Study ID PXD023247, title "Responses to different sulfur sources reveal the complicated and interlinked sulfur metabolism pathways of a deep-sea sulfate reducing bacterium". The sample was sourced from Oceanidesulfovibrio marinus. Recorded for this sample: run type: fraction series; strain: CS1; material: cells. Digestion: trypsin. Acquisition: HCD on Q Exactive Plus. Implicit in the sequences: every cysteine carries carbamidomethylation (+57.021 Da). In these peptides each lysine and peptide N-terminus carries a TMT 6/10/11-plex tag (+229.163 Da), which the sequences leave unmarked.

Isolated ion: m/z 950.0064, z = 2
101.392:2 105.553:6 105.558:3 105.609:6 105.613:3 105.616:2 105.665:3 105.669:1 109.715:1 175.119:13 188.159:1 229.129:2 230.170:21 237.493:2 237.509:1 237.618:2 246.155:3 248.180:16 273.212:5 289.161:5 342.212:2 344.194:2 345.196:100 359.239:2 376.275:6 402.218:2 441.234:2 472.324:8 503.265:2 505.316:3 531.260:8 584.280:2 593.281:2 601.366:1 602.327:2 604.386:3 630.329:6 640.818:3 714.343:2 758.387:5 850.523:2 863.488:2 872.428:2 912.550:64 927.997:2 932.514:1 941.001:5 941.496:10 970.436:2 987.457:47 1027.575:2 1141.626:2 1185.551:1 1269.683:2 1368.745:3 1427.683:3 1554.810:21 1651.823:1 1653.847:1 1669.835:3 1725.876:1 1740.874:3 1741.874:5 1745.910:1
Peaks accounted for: 175.119 = y1 | 229.129 = y2-NH3 | 230.170 = whole tag | 246.155 = y2 | 342.212 = y3-NH3 | 345.196 = b1 | 359.239 = y3 | 402.218 = b2 | 441.234 = int. PTLE | 472.324 = y4 | 503.265 = a3 | 531.260 = b3 | 601.366 = y5 | 630.329 = b4 | 758.387 = b5 | 872.428 = b6 | 912.550 = y8 | 941.001 = precursor-H2O^2+ | 941.496 = precursor-NH3^2+ | 970.436 = b7-NH3 | 987.457 = b7 | 1027.575 = y9 | 1141.626 = y10 | 1185.551 = b9 | 1269.683 = y11 | 1368.745 = y12 | 1427.683 = b11 | 1554.810 = y14 | 1653.847 = b13
Possible identities: {"N(deam)GEVQNDPTLELIAR": "99%"}
Mods: deamidation on N1
Molecular formula: C78[13C]4H136N21[15N]O29
Monoisotopic mass: 1897.9948 Da
Intensity explained: 77%
Backbone bonds with an ion: 13 of 14
Measured neutral mass: 1897.998 Da
Residues the ladder does not order: P8-T9